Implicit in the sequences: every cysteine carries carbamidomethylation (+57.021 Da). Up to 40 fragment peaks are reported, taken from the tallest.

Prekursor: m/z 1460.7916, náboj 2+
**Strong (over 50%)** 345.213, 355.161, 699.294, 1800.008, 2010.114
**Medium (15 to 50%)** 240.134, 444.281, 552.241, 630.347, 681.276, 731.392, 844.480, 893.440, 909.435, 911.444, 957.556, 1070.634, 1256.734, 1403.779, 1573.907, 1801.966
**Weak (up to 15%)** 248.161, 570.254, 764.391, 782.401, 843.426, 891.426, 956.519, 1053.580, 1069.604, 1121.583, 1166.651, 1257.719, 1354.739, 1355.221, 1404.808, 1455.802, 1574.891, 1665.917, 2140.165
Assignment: VLPAADGGTEPLPEGLFWLLLTGEVPTK, 99%
PTMs: none
Formula: C137H214N30O40
Mass error: +1.8 ppm
Intensity explained: 69%
Cleavages seen: 15 of 27
Order taken from the database: V1-L2, P3-T9, P11-L12, P13-E14, G15-L16, G23-E24, T27-K28
Peaks accounted for: 240.134 (PAA internal), 248.161 (y2), 345.213 (y3), 355.161 (PAAD internal), 444.281 (y4), 630.347 (y6), 731.392 (y7), 764.391 (b9-H2O), 782.401 (b9), 844.480 (y8), 893.440 (b10-H2O), 911.444 (b10), 957.556 (y9), 1070.634 (y10), 1121.583 (b12), 1256.734 (y11), 1354.739 (y26(2+)), 1403.779 (y12), 1573.907 (y14), 1800.008 (y16), 2010.114 (y18)

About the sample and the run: The sample was prepared from Drosophila melanogaster. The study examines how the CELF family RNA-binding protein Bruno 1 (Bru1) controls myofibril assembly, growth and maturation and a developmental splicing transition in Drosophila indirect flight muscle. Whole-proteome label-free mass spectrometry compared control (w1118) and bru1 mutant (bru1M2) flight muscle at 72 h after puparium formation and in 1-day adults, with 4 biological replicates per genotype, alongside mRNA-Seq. Experimental condition: material: flight muscle. Protease for the digest: trypsin. Instrument used: Q Exactive HF. Fragmentation used: HCD.